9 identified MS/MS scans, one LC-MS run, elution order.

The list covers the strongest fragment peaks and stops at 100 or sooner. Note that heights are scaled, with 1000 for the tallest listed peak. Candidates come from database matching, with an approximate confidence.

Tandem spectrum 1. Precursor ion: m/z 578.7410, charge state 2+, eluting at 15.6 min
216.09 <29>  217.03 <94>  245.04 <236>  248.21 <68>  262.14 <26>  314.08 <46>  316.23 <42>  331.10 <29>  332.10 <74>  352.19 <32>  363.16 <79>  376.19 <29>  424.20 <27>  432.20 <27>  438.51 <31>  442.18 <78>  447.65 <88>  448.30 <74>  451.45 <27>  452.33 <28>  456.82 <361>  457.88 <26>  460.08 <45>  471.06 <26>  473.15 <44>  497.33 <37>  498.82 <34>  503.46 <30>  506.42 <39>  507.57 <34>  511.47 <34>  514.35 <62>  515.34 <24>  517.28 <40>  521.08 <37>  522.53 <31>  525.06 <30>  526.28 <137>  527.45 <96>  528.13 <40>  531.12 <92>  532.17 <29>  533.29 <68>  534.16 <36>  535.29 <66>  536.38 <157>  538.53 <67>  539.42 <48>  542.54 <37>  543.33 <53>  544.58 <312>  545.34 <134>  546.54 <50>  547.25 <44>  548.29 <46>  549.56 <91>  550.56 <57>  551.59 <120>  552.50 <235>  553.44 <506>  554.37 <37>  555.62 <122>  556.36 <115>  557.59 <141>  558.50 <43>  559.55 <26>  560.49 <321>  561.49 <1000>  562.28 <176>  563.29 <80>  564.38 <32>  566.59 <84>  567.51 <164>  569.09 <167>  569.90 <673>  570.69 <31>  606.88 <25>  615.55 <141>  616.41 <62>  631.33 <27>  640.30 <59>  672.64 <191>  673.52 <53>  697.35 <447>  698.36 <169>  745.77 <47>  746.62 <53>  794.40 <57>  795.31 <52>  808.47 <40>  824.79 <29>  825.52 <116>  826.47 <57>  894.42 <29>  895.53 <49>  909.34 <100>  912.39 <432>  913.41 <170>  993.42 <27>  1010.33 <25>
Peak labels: 248.21 is y2 | 363.16 is y3 | 526.28 is y4 | 640.30 is y5 | 697.35 is y6 | 825.52 is y7 | 912.39 is y8 | 456.82 is y8++ | 245.04 is b2 | 332.10 is b3 | 517.28 is b5 | 631.33 is b6 | 794.40 is b7 | 909.34 is b8 | 1010.33 is b9 | 894.42 is y8-H2O | 314.08 is b3-H2O | 442.18 is b4-H2O | 993.42 is b9-NH3 | 217.03 is a2 | 432.20 is a4 | 569.90 is parent-H2O++ | 698.36 is y6 iso1 | 826.47 is y7 iso1 | 913.41 is y8 iso1
Possible identities:
* DESQGNYDTK - 99%

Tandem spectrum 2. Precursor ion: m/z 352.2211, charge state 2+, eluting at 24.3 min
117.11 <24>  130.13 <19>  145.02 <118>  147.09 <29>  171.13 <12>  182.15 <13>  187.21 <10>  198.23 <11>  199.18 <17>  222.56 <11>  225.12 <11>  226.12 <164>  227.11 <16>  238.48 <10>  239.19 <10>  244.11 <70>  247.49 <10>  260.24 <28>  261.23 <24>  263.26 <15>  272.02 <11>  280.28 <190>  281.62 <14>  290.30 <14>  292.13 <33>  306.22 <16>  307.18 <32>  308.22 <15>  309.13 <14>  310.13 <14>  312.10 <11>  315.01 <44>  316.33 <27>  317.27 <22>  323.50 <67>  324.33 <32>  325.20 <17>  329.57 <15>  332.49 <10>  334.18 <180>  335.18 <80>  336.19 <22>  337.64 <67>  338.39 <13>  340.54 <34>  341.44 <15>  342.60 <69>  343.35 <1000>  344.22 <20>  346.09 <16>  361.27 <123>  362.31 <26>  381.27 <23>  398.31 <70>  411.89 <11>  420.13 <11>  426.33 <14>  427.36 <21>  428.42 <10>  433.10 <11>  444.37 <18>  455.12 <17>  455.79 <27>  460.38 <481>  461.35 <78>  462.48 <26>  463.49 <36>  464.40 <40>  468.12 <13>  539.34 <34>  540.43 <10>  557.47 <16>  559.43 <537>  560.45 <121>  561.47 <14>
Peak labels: 147.09 is y1 | 260.24 is y2 | 361.27 is y3 | 460.38 is y4 | 559.43 is y5 | 280.28 is y5++ | 145.02 is b2 | 244.11 is b3 | 226.12 is b3-H2O | 539.34 is b6-H2O | 117.11 is a2 | 343.35 is parent-H2O++ | 362.31 is y3 iso1 | 461.35 is y4 iso1 | 540.43 is b6-H2O iso1 | 560.45 is y5 iso1
Possible identities:
* GSVVTIK - 99%

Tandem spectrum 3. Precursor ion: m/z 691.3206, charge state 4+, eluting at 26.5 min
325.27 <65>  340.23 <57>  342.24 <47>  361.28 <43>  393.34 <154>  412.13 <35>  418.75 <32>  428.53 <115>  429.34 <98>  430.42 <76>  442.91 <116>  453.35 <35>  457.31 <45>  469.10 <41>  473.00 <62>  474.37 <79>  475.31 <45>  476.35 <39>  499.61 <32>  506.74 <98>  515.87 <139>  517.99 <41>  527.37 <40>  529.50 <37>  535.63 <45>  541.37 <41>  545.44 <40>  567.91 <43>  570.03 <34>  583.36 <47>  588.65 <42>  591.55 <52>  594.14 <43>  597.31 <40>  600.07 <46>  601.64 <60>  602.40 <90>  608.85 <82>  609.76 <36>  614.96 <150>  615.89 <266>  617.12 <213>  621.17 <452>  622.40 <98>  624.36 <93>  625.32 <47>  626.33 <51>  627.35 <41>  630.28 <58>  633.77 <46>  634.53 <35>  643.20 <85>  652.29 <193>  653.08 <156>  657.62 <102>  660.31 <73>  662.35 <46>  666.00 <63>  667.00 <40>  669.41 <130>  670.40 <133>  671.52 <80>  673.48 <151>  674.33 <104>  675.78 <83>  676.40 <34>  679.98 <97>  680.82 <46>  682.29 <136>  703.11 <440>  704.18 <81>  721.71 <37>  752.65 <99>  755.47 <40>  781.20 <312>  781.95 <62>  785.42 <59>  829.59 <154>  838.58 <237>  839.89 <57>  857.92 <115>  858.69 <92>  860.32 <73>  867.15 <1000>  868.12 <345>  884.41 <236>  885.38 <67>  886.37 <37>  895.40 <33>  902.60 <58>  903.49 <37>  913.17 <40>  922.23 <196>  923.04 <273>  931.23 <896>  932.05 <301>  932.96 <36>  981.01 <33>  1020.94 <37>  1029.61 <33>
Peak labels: 652.29 is y13++ | 703.11 is y14++ | 752.65 is y15++ | 781.20 is y16++ | 838.58 is y17++ | 867.15 is y18++ | 931.23 is y19++ | 621.17 is y19+++ | 515.87 is b9++ | 679.98 is b13++ | 670.40 is y6-H2O | 884.41 is b8-H2O
Possible identities:
* EM(ox)KEGDPVQGDGVTAGSNNGDTTPNKK - 99%

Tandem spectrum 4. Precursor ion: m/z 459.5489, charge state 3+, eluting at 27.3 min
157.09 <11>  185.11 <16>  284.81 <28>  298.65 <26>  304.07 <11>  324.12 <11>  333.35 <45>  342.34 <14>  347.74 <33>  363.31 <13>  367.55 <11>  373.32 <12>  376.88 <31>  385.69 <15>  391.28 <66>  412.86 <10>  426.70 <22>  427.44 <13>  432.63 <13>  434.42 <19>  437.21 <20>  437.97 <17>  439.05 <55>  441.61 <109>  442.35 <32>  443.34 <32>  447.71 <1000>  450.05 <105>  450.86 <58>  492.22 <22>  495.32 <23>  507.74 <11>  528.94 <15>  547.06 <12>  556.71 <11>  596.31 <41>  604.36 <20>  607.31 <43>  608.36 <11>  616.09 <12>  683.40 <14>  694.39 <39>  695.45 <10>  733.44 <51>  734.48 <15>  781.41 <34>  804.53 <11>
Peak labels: 492.22 is y4 | 607.31 is y5 | 694.39 is y6 | 347.74 is y6++ | 781.41 is y7 | 391.28 is y7++ | 441.61 is y8++ | 495.32 is b4 | 596.31 is b5 | 298.65 is b5++ | 443.34 is b8++ | 333.35 is b6-H2O++ | 376.88 is b7-H2O++ | 608.36 is y5 iso1 | 695.45 is y6 iso1
Possible identities:
* FHPITSSDESEK - 99%

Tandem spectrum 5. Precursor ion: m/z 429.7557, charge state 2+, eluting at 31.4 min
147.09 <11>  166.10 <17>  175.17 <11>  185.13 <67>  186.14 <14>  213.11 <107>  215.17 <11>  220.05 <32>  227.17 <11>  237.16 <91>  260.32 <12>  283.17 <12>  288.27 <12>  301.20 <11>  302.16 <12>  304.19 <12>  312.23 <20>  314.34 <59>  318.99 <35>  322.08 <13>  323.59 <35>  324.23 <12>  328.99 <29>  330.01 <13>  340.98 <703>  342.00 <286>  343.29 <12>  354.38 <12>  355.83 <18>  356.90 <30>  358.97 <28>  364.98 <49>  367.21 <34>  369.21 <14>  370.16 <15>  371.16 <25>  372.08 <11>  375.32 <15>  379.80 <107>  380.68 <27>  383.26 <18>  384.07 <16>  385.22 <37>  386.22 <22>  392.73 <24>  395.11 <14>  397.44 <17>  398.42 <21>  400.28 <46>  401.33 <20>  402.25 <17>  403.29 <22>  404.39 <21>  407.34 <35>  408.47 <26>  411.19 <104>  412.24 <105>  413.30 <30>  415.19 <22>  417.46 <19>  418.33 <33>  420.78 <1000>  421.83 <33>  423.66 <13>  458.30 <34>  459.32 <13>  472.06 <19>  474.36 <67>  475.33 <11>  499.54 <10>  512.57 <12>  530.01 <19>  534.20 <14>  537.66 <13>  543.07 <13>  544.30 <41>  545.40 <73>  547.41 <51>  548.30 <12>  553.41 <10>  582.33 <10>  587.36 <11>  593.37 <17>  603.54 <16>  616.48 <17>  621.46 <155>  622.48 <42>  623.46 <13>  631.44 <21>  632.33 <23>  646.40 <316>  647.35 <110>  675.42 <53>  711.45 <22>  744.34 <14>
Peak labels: 474.36 is y4 | 545.40 is y5 | 646.40 is y6 | 213.11 is b2 | 314.34 is b3 | 385.22 is b4 | 400.28 is y3-NH3 | 367.21 is b4-H2O | 185.13 is a2 | 420.78 is parent-H2O++ | 475.33 is y4 iso1 | 647.35 is y6 iso1
Possible identities:
* VLTAGEIR - 99%

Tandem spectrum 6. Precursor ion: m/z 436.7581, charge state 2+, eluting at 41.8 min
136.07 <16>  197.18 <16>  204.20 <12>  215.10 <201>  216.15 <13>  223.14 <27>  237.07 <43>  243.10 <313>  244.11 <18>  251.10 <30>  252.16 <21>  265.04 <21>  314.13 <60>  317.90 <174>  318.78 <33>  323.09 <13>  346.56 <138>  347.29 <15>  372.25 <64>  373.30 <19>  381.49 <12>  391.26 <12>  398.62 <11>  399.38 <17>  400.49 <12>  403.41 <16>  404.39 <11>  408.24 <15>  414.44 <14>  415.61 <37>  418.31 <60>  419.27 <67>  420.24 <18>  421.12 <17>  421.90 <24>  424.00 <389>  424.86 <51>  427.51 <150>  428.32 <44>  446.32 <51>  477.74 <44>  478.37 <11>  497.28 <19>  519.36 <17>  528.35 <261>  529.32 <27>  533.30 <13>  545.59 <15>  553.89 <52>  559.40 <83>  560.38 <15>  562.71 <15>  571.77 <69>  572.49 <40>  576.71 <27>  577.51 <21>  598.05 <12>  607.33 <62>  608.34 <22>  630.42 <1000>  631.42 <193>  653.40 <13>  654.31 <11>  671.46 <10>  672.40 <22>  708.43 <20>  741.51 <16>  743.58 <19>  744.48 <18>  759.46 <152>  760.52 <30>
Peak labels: 446.32 is y4 | 559.40 is y5 | 630.42 is y6 | 759.46 is y7 | 243.10 is b2 | 314.13 is b3 | 708.43 is b7-H2O | 215.10 is a2 | 528.35 is a5 | 560.38 is y5 iso1 | 631.42 is y6 iso1 | 760.52 is y7 iso1
Possible identities:
* IEAIELGK - 95%

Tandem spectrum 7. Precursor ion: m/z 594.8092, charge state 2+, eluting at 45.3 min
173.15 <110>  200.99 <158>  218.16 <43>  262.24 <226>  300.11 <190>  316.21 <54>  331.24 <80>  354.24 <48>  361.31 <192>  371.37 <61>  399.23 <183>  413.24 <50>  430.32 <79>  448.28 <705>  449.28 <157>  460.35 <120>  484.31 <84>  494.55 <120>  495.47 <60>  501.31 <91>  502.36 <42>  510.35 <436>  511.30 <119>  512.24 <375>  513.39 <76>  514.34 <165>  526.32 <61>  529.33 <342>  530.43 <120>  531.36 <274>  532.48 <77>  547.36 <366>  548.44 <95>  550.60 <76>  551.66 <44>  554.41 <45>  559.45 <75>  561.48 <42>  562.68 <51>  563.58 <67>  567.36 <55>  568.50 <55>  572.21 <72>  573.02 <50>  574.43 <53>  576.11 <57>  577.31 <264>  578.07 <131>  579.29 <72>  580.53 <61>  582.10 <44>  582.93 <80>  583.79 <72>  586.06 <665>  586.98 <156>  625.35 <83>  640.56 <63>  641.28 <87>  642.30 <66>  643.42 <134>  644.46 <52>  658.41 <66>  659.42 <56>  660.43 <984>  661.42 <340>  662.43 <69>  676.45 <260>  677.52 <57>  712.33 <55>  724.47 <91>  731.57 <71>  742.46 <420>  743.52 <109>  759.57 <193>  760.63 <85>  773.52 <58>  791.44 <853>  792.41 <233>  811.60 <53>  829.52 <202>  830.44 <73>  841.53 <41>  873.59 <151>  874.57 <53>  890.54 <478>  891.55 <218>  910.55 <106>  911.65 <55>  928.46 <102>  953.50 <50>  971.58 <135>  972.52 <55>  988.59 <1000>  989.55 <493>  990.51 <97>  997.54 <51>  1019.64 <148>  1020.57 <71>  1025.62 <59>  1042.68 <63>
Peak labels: 218.16 is y2 | 331.24 is y3 | 460.35 is y4 | 531.36 is y5 | 660.43 is y6 | 759.57 is y7 | 873.59 is y8 | 988.59 is y9 | 316.21 is b3 | 430.32 is b4 | 529.33 is b5 | 658.41 is b6 | 971.58 is b9 | 1042.68 is b10 | 514.34 is y5-NH3 | 643.42 is y6-NH3 | 742.46 is y7-NH3 | 413.24 is b4-NH3 | 641.28 is b6-NH3 | 712.33 is b7-NH3 | 953.50 is b9-H2O | 1025.62 is b10-NH3 | 173.15 is a2 | 501.31 is a5 | 586.06 is parent-H2O++ | 530.43 is b5 iso1 | 532.48 is y5 iso1 | 644.46 is y6-NH3 iso1 | 661.42 is y6 iso1 | 743.52 is y7-NH3 iso1 | 760.63 is y7 iso1 | 874.57 is y8 iso1 | 972.52 is b9 iso1 | 989.55 is y9 iso1
Possible identities:
* SIDNVEAEIAK - 99%

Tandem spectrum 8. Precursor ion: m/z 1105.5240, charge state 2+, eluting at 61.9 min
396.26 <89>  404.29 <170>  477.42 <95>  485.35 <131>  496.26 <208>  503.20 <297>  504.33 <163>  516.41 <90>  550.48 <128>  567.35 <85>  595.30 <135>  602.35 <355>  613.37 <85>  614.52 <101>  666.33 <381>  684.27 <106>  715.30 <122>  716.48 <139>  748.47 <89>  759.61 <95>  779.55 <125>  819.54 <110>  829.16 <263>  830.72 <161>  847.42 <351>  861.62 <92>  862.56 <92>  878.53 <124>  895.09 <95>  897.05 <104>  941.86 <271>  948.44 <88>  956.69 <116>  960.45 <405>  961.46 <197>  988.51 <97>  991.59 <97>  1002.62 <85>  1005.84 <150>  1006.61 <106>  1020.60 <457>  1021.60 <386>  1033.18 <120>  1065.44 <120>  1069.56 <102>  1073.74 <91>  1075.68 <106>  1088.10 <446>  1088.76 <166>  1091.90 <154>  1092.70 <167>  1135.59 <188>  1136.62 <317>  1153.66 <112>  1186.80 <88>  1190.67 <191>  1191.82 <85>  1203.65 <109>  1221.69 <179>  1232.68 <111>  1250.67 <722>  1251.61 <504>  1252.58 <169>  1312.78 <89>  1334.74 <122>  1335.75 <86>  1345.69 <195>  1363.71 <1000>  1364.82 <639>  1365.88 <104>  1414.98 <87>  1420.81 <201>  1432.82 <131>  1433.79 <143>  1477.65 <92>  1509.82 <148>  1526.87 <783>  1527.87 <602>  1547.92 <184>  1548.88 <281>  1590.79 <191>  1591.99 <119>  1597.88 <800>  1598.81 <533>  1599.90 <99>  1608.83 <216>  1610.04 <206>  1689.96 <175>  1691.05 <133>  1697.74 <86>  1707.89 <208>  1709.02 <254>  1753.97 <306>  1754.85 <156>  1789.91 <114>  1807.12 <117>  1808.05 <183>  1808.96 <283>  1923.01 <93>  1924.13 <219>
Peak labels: 404.29 is y4 | 503.20 is y5 | 602.35 is y6 | 715.30 is y7 | 1020.60 is y10 | 1135.59 is y11 | 1250.67 is y12 | 1363.71 is y13 | 1526.87 is y14 | 1597.88 is y15 | 1753.97 is y17 | 1005.84 is y19++ | 613.37 is b6 | 684.27 is b7 | 847.42 is b8 | 960.45 is b9 | 1075.68 is b10 | 1190.67 is b11 | 1608.83 is b15 | 1707.89 is b16 | 1807.12 is b17 | 485.35 is y5-H2O | 1002.62 is y10-H2O | 1232.68 is y12-H2O | 1345.69 is y13-H2O | 496.26 is b5-H2O | 595.30 is b6-H2O | 666.33 is b7-H2O | 1477.65 is b14-H2O | 1590.79 is b15-H2O | 1689.96 is b16-H2O | 1789.91 is b17-NH3 | 819.54 is a8 | 961.46 is b9 iso1 | 1191.82 is b11 iso1 | 1251.61 is y12 iso1 | 1364.82 is y13 iso1 | 1527.87 is y14 iso1 | 1591.99 is b15-H2O iso1 | 1598.81 is y15 iso1 | 1691.05 is b16-H2O iso1 | 1709.02 is b16 iso1 | 1754.85 is y17 iso1
Possible identities:
* EAQQGVAYLDDGTM(ox)IVVDGGR - 99%

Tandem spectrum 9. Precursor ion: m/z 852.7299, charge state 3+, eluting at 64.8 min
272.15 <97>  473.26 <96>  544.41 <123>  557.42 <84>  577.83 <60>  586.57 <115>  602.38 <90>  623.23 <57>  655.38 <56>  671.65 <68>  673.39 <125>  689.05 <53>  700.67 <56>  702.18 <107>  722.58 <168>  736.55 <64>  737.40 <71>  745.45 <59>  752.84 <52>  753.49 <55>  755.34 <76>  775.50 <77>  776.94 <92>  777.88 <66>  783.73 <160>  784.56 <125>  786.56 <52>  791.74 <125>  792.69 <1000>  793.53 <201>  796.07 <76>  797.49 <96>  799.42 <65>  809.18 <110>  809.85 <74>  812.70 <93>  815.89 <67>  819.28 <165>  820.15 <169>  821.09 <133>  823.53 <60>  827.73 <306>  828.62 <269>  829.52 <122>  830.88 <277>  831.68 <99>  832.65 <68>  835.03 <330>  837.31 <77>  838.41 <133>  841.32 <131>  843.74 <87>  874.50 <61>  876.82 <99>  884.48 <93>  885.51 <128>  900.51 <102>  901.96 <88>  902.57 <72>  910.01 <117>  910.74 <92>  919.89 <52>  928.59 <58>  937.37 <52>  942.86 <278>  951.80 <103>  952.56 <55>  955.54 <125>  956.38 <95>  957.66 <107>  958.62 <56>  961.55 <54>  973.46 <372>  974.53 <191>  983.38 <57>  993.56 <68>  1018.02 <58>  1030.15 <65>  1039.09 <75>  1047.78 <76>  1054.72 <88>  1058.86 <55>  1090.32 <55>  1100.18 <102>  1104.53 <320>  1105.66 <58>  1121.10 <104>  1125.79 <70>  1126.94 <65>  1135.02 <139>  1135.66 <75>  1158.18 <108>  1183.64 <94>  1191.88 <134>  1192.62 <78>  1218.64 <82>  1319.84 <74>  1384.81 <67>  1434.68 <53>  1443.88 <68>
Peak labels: 544.41 is y5 | 673.39 is y6 | 786.56 is y7 | 900.51 is y8 | 792.69 is y15++ | 827.73 is y16++ | 1047.78 is y19++ | 1121.10 is y20++ | 755.34 is b7 | 902.57 is b8 | 973.46 is b9 | 736.55 is b14++ | 942.86 is b18++ | 1135.02 is b22++ | 1191.88 is b23++ | 655.38 is y6-H2O | 1183.64 is y11-NH3 | 737.40 is b7-H2O | 884.48 is b8-H2O | 974.53 is b9 iso1
Possible identities:
* GSNGFEYFAPANTDANNIEGQAIR - 90%

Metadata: Sample organism: Clostridioides difficile 050-P50-2011. Conditions of this sample: material: cells (cytoplasmic proteome); genotype: wild type; treatment: high iron; dose: 15 µM iron; time: exponential growth phase; medium: Clostridium difficile minimal medium (CDMM). The enzyme used for digestion was trypsin. How were the spectra acquired? On LTQ Orbitrap Elite, using CID. MS2 resolution: low (0.5 m/z tolerance).